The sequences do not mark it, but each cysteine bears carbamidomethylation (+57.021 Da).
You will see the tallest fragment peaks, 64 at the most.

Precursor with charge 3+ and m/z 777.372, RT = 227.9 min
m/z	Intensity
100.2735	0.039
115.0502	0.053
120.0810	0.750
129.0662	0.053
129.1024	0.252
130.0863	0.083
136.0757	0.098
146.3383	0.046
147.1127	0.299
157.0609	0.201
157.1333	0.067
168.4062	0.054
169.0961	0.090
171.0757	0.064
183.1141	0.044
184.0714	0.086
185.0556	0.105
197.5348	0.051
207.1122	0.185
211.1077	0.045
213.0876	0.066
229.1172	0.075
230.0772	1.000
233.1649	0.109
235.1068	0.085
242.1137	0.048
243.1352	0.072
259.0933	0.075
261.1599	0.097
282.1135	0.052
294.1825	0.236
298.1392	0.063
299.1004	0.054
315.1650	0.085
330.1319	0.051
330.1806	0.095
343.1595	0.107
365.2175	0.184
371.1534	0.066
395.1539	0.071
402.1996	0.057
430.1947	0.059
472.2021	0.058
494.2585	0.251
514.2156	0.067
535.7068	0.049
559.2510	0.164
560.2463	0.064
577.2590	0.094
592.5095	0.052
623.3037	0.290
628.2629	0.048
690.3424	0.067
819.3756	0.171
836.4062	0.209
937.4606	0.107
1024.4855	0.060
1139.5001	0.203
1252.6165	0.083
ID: N(+0.98)NLSFIETSALDSTNVEEAFK
How sure: moderate, 65%
Not ruled out: NN(+0.98)LSFIETSALDSTNVEEAFK (very low, 35%)
These differ only in where the modification sits.
Source protein: Ras-related protein Rab-11B (RAB11B, Q15907)
Species: Homo sapiens
Peaks accounted for for the leading candidate: immonium F at 120.0810, y1-H2O at 129.1024, y1-NH3 at 130.0863, y1 at 147.1127, y3(2+) at 183.1141, SF-CO internal at 207.1122, LD internal at 229.1172, b2 at 230.0772, FI-CO internal at 233.1649, SF internal at 235.1068, IE internal at 243.1352, EE internal at 259.0933, FI internal at 261.1599, y2 at 294.1825, a3 at 315.1650, b3 at 343.1595, y3 at 365.2175, a4 at 402.1996, b4 at 430.1947, NVEE internal at 472.2021, y4 at 494.2585, b5-H2O at 559.2510, b5 at 577.2590, y5 at 623.3037, b6 at 690.3424, b7 at 819.3756, y7 at 836.4062, y8 at 937.4606, y9 at 1024.4855, y10 at 1139.5001, y11 at 1252.6165

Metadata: Derived from Homo sapiens. Experimental condition: strain: HUVEC (primary human umbilical vein endothelial cells); material: endothelial cells; treatment: interleukin 1-beta; extract: cytoplasmic fraction; method: Q Exactive, data-dependent acquisition, label-free. The protein sample was treated with trypsin for digestion. Fragmentation type: HCD.